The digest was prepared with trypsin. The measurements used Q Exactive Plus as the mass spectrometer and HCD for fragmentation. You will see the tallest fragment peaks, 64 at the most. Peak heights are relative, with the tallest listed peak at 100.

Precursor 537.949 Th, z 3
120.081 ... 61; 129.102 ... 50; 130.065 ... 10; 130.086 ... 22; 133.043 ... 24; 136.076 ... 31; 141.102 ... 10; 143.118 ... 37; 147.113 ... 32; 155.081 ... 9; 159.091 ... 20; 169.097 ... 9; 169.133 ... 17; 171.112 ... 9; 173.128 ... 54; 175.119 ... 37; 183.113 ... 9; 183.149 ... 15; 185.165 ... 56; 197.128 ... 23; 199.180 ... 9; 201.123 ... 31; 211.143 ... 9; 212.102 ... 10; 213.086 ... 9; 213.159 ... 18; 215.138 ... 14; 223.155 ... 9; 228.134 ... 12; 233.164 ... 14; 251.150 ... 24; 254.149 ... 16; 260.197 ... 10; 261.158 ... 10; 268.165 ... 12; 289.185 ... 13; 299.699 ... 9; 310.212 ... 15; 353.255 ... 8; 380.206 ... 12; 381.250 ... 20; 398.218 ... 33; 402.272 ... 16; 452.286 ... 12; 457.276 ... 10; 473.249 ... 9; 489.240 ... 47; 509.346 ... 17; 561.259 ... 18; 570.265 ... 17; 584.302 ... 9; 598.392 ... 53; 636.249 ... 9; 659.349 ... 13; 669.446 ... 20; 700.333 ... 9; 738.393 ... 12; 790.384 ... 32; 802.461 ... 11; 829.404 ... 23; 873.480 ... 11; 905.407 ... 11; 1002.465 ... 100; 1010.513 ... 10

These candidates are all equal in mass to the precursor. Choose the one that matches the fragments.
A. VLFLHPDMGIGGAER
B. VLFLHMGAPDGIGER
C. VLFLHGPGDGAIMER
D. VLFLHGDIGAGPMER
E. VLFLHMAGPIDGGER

(A)
Match counts for b and y ions: 10 for A, 5 for B, 5 for C, 5 for D and 5 for E.

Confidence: secure
Annotation: 120.08 = immonium F, 175.12 = y1, 185.17 = a2, 213.16 = b2, 228.13 = internal GIG, 398.22 = internal FLH, 489.24 = y5, 561.26 = y11-H2O++, 570.27 = y11++, 659.35 = y7, 700.33 = y13++, 790.38 = y8, 905.41 = y9, 1002.47 = y10, 1010.51 = b9